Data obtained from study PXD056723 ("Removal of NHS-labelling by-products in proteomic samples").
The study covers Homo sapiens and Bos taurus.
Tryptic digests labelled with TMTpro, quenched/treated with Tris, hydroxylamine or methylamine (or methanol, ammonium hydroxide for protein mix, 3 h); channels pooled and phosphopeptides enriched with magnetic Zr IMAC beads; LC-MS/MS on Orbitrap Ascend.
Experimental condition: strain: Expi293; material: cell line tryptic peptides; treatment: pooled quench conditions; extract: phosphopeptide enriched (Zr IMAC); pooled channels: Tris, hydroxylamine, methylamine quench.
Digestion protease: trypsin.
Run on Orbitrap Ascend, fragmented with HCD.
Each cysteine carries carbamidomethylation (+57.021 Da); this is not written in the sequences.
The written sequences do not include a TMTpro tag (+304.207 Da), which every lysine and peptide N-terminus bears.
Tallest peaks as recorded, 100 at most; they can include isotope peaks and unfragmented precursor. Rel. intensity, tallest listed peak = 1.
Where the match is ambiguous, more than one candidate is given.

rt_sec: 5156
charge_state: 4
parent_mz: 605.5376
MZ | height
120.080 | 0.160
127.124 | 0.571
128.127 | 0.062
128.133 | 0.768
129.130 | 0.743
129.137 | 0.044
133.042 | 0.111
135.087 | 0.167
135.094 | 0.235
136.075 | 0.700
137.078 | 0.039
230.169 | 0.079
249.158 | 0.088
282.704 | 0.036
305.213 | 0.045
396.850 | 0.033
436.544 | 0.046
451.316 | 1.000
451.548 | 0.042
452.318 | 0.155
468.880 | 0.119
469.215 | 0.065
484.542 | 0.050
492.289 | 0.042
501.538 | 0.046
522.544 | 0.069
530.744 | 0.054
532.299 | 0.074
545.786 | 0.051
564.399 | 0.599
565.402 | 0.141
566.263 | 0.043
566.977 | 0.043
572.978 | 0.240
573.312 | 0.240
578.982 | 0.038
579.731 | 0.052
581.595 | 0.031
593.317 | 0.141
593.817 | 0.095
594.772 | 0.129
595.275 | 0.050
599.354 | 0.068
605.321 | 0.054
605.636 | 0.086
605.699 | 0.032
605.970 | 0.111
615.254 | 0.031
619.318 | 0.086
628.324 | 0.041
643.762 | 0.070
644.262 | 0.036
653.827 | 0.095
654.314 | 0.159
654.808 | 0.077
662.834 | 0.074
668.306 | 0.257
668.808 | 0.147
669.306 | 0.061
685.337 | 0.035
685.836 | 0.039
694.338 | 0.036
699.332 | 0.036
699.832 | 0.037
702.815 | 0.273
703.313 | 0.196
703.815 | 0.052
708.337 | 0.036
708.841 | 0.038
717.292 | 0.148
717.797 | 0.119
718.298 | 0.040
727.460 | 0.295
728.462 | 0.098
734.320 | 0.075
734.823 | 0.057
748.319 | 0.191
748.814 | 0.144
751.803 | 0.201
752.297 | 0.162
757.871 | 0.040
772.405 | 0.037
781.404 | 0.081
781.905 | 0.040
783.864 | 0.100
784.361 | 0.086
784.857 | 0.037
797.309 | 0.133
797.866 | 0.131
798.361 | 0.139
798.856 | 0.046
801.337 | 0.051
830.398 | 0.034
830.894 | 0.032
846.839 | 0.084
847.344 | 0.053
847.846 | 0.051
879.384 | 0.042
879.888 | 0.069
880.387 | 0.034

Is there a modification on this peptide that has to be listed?
Yes (phosphorylation on S1 and phosphorylation on S3).

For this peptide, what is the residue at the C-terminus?
The residue is lysine (K).

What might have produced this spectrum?
S(ph)RS(ph)PHEAGFCVYLK
Probability: 99%

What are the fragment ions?
m/z 120.080: imm. F
m/z 127.124: reporter ion
m/z 128.127: reporter ion
m/z 128.133: reporter ion
m/z 129.130: reporter ion
m/z 129.137: reporter ion
m/z 133.042: imm. C(cam)
m/z 136.075: imm. Y
m/z 137.078: imm. Y isotope
m/z 282.704: y(2)++
m/z 305.213: intact tag
m/z 451.316: y(1)
m/z 452.318: y(1) isotope
m/z 530.744: b(6)-H3PO4++
m/z 564.399: y(2)
m/z 565.402: y(2) isotope
m/z 566.263: b(7)-H3PO4++
m/z 579.731: b(6)++
m/z 594.772: b(8)-H3PO4++
m/z 595.275: b(8)-H3PO4++ isotope
m/z 615.254: b(7)++
m/z 643.762: b(8)++
m/z 644.262: b(8)++ isotope
m/z 668.306: b(9)-H3PO4++
m/z 668.808: b(9)-H3PO4++ isotope
m/z 669.306: b(9)-H3PO4++ 2nd isotope
m/z 717.292: b(9)++
m/z 717.797: b(9)++ isotope
m/z 718.298: b(9)++ 2nd isotope
m/z 727.460: y(3)
m/z 728.462: y(3) isotope
m/z 748.319: b(10)-H3PO4++
m/z 748.814: b(10)-H3PO4++ isotope
m/z 797.309: b(10)++
m/z 846.839: b(11)++
m/z 847.344: b(11)++ isotope
m/z 847.846: b(11)++ 2nd isotope
m/z 879.384: b(12)-H3PO4++
m/z 879.888: b(12)-H3PO4++ isotope
m/z 880.387: b(12)-H3PO4++ 2nd isotope

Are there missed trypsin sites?
The count is 1, after R2.

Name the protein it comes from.
RNA-binding protein 12 (RBM12, Q9NTZ6, Homo sapiens), residues 422 to 435; number of other genes with the same peptide: 1.

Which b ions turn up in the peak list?
b6, b7, b8, b9, b10 and b11.